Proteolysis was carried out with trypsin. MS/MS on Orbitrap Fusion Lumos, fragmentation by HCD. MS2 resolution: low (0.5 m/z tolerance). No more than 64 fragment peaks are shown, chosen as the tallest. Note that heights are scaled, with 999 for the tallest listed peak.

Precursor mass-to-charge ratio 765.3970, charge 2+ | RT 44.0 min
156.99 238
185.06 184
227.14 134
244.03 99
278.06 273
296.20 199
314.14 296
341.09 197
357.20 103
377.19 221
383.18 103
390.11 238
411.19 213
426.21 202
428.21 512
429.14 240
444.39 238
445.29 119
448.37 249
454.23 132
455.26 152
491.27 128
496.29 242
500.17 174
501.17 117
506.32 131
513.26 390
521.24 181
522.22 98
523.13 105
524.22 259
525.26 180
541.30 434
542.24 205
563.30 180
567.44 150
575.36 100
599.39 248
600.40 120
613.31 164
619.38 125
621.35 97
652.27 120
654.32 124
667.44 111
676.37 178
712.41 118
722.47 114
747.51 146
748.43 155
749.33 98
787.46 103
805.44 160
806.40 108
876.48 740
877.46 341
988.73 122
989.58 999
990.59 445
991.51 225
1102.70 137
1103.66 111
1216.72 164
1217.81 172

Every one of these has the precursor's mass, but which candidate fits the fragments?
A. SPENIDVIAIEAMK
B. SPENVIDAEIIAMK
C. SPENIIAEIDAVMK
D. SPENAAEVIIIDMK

C, SPENIIAEIDAVMK.

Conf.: 0.99
Labelled peaks: 185.06 -> b2, 278.06 -> y2, 296.20 -> b3-H2O, 314.14 -> b3, 377.19 -> y3, 411.19 -> b4-NH3, 428.21 -> b4, 448.37 -> y4, 513.26 -> a5, 524.22 -> b5-NH3, 541.30 -> b5, 542.24 -> b5 isotope, 563.30 -> y5, 654.32 -> b6, 676.37 -> y6, 787.46 -> y7-H2O, 805.44 -> y7, 876.48 -> y8, 877.46 -> y8 isotope, 989.58 -> y9, 990.59 -> y9 isotope, 1102.70 -> y10, 1103.66 -> y10 isotope, 1216.72 -> y11